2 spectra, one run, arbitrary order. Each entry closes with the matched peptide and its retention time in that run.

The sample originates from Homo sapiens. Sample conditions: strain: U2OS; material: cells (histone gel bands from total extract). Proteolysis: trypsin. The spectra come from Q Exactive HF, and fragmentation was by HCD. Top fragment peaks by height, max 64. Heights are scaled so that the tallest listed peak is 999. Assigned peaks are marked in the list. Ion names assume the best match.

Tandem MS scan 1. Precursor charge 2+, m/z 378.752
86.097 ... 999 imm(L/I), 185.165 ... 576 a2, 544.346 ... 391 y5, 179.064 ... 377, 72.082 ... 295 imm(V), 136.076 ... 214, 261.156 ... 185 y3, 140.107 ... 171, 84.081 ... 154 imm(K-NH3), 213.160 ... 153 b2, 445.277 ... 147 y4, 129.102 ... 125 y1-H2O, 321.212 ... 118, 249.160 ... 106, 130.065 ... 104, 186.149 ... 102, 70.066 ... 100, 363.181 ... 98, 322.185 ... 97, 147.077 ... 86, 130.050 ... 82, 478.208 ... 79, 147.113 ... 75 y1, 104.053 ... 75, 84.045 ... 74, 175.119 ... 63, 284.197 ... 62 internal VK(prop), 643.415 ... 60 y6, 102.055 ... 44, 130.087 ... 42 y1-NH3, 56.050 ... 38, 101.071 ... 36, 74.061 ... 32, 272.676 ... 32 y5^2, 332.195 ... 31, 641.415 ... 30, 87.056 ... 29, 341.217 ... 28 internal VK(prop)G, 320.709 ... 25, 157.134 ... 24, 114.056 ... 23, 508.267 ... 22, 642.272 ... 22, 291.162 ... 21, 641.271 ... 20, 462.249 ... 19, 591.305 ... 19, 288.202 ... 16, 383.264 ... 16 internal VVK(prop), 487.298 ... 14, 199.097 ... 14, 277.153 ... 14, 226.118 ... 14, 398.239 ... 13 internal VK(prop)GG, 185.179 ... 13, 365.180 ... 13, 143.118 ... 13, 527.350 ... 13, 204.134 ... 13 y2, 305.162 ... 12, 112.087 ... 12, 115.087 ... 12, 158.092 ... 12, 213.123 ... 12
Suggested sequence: LVVK(prop)GGK
P(correct): 90%
Eluted at 35.0 min

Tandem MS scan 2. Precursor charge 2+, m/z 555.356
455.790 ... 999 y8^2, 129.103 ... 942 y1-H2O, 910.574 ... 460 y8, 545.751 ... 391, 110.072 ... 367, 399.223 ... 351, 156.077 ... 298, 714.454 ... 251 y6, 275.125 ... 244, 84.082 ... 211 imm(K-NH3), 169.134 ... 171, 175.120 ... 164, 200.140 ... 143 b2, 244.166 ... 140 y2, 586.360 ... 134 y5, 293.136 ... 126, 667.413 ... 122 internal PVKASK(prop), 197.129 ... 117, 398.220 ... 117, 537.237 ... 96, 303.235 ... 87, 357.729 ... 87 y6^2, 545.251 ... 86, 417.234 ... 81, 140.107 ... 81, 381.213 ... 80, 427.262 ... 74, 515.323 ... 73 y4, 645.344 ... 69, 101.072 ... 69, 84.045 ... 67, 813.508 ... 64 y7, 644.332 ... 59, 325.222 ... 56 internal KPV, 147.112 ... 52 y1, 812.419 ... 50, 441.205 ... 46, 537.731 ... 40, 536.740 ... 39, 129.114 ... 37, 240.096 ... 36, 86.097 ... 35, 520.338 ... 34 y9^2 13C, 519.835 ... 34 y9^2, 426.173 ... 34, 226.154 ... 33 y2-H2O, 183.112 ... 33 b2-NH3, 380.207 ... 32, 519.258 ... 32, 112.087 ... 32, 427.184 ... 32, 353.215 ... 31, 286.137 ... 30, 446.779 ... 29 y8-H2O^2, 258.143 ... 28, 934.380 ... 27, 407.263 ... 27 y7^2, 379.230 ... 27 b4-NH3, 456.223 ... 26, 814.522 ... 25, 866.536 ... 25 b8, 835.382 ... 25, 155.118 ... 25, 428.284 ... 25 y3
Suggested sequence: AKPVKASK(prop)PK
P(correct): 90%
Eluted at 28.1 min